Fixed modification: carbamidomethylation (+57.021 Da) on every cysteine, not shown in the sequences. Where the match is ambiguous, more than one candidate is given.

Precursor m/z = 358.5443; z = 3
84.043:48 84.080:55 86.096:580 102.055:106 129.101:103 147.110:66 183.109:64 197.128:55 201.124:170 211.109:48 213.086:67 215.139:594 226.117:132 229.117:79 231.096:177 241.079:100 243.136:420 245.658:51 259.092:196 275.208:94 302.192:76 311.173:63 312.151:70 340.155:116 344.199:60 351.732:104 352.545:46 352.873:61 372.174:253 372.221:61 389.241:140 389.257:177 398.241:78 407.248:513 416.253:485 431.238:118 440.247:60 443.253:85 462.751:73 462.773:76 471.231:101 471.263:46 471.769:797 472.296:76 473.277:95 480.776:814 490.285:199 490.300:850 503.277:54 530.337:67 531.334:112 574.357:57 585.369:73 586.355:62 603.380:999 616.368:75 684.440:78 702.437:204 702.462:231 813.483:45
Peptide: LEEVLTNKK, very strong, 99%
Mods: none; Elemental formula: C47H84N12O16; Calculated monoisotopic mass: 1072.6128 Da; Bond coverage: 8 of 8; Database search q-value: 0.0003; Protein match: Glutathione S-transferase omega-1 (GSTO1, P78417); Location: 153-161; Observed mass: 1072.611 Da; Residues the ladder does not order: none
Peak annotations: 84.080 (imm K-NH3), 86.096 (imm L/I), 102.055 (imm E), 147.110 (y1), 215.139 (a2), 243.136 (b2), 245.658 (y4 2+), 259.092 (EE internal), 275.208 (y2), 302.192 (y5 2+), 351.732 (y6 2+), 352.545 (p-H2O 3+), 352.873 (p-NH3 3+), 372.174 (b3), 372.221 (y3-NH3), 389.257 (y3), 407.248 (y7-H2O 2+), 416.253 (y7 2+), 443.253 (EVLT internal), 471.769 (y8-H2O 2+), 472.296 (y4-H2O), 473.277 (y4-NH3), 480.776 (y8 2+), 490.300 (y4), 585.369 (y5-H2O), 586.355 (y5-NH3), 603.380 (y5), 684.440 (y6-H2O), 702.462 (y6), 813.483 (y7-H2O)

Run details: Sample from Homo sapiens. Cleaved with trypsin. Mass spectrometer used: TripleTOF 5600.